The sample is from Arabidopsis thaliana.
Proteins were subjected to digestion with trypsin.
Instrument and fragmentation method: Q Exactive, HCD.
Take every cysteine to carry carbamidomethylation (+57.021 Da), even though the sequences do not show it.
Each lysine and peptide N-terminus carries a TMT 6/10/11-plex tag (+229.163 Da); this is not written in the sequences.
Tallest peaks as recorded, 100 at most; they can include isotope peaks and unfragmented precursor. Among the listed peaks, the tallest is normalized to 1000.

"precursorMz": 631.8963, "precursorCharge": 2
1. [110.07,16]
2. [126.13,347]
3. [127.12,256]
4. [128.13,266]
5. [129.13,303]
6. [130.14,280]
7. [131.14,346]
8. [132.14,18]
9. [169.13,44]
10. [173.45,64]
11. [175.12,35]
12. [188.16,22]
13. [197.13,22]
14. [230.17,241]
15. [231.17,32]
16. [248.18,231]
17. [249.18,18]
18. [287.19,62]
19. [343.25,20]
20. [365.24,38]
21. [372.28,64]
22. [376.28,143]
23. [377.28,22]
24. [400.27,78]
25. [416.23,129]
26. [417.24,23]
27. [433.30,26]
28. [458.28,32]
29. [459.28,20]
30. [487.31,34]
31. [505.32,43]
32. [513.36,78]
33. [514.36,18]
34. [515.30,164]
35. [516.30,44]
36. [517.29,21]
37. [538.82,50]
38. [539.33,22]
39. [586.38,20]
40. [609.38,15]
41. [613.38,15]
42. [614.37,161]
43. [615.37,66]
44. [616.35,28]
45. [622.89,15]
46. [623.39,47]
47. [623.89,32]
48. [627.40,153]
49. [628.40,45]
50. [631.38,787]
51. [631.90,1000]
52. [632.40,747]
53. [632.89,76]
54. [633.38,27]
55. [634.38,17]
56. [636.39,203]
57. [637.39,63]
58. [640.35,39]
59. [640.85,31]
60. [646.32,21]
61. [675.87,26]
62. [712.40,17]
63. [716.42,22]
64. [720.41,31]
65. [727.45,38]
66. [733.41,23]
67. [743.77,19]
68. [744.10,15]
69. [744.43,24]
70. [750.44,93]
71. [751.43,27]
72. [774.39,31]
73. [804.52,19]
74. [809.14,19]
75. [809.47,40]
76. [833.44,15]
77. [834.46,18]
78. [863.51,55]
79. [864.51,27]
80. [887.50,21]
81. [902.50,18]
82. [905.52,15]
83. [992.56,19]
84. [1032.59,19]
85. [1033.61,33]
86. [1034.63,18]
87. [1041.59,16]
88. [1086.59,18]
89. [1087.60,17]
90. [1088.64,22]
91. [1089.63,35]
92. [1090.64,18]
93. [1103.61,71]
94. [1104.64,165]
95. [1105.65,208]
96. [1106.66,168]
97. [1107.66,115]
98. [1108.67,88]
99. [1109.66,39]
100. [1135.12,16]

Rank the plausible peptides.
GILNPYK [0.99]

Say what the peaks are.
| m/z | ion |
|---|---|
| 126.13 | reporter ion |
| 127.12 | reporter ion |
| 128.13 | reporter ion |
| 129.13 | reporter ion |
| 130.14 | reporter ion |
| 131.14 | reporter ion |
| 132.14 | reporter ion iso1 |
| 230.17 | whole tag |
| 231.17 | whole tag iso1 |
| 287.19 | b1 |
| 372.28 | a2 |
| 376.28 | y1 |
| 377.28 | y1 iso1 |
| 400.27 | b2 |
| 513.36 | b3 |
| 514.36 | b3 iso1 |
| 539.33 | y2 |
| 609.38 | b4-H2O |
| 622.89 | prec-H2O²⁺ |
| 623.39 | prec-NH3²⁺ |
| 623.89 | prec-NH3²⁺ iso1 |
| 627.40 | b4 |
| 628.40 | b4 iso1 |
| 631.90 | prec²⁺ |
| 632.40 | prec²⁺ iso1 |
| 636.39 | y3 |
| 637.39 | y3 iso1 |
| 733.41 | y4-NH3 |
| 750.44 | y4 |
| 863.51 | y5 |
| 864.51 | y5 iso1 |

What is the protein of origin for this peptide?
D-2-hydroxyglutarate dehydrogenase, mitochondrial (D2HGDH, O23240), residues 544 to 550 (other genes whose proteins hold it: 2).

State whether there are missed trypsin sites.
Count: 0.

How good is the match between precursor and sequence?
The theoretical value, m/z 631.8973, yields a relative error of -1.5 ppm.

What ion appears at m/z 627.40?
Identity of m/z 627.40: b4 - the first 4 residues (GILN), charge 1+.